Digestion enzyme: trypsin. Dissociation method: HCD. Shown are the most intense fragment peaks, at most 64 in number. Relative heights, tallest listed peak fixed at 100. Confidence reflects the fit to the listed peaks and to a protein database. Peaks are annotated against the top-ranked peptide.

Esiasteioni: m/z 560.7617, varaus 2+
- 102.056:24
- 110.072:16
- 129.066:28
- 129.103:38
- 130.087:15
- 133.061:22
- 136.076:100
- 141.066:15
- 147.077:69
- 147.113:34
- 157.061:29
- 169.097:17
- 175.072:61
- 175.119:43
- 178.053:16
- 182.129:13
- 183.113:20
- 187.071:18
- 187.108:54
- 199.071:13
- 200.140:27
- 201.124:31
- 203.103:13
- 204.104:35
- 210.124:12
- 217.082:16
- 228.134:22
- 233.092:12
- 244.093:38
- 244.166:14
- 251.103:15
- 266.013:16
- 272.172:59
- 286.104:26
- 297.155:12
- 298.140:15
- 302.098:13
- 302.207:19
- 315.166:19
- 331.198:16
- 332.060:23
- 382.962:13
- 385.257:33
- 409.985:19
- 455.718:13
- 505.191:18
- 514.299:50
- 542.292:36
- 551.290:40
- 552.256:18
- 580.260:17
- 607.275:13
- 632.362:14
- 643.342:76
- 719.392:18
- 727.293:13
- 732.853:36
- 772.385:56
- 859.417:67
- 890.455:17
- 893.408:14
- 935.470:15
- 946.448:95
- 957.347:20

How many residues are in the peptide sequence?
Residue count: 10.

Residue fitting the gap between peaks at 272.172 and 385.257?
The peaks are 113.085 apart, matching leucine or isoleucine (L/I) with residue mass 113.084.

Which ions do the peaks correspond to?
y1 +R = 175.119 | y2 +P = 272.172 | y3 +L = 385.257 | y4 +E = 514.299 | y5 +E = 643.342 | y6 +E = 772.385 | y7 +S = 859.417 | y8 +S = 946.448 | b2 +SS = 175.072 | b2-H2O = 157.061 | b3-H2O = 244.093 | a2 = 147.077 | imm. E = 102.056

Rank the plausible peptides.
SSSSEEELPR - near certain, 99%

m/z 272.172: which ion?
m/z 272.172 is y2: the last 2 residues (PR), charge 1+.